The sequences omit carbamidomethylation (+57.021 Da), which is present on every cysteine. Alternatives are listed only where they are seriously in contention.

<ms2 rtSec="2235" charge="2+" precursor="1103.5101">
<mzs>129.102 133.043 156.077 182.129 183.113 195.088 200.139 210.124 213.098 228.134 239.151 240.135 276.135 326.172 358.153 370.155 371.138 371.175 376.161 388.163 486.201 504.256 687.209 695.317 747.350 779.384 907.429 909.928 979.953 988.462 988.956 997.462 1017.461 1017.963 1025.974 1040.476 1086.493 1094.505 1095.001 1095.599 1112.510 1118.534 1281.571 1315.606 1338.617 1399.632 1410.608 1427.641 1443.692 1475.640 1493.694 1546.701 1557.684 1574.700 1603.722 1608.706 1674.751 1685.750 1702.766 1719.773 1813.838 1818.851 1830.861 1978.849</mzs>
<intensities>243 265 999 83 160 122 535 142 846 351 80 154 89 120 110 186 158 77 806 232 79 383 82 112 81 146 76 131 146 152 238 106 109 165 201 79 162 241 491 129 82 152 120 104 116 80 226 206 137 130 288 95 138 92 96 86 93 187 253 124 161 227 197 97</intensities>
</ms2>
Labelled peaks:
156.077	y1 +H
213.098	y2 +G
376.161	y3 +Y
504.256	y4 +K
779.384	y6 +FQ
1094.505	y8 +WE
1493.694	y11 +NRE
747.350	y11²⁺
1608.706	y12 +D
1818.851	y14 +PL
909.928	y14²⁺
228.134	b2 +QV
388.163	b3 +C
1112.510	b9
1427.641	b11 +WE
1574.700	b12 +F
1702.766	b13 +Q
1830.861	b14 +K
997.462	b15²⁺ +Y
1025.974	b16²⁺ +G
195.088	y2-H2O
358.153	y3-H2O
210.124	b2-H2O
370.155	b3-H2O
371.138	b3-NH3
695.317	b6-H2O
1281.571	b10-NH3
1410.608	b11-NH3
1557.684	b12-NH3
1685.750	b13-NH3
1813.838	b14-NH3
907.429	b14-NH3²⁺
988.462	b15-H2O²⁺
988.956	b15-NH3²⁺
1017.461	b16-NH3²⁺
200.139	a2
1399.632	a11
1546.701	a12
1095.001	prec-NH3²⁺
276.135	int FQ
326.172	int PLD
371.175	int CPL
486.201	int CPLD
133.043	C(cam) immonium
1017.963	b16-NH3²⁺+i
Peptide: QVCPLDNREWEFQKYGH
Certainty: 0.99
Monoisotopic mass: 2205.0062 Da | Precursor error: -0.2 ppm | Share of listed intensity explained: 81% | Bond coverage: 11 of 16 | Protein's organism: Homo sapiens | Stretches of unproven order: Q1-V2, P4-L5, N7-E9, W10-E11

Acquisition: Origin (species): Homo sapiens. Experimental condition: clinical group: histologically normal; time: fetal; material: testis; extract: basic reversed-phase peptide fractionation; method: basic reversed-phase fractionation, LTQ Orbitrap Elite; fraction: 01. The peptide ions were fragmented by HCD.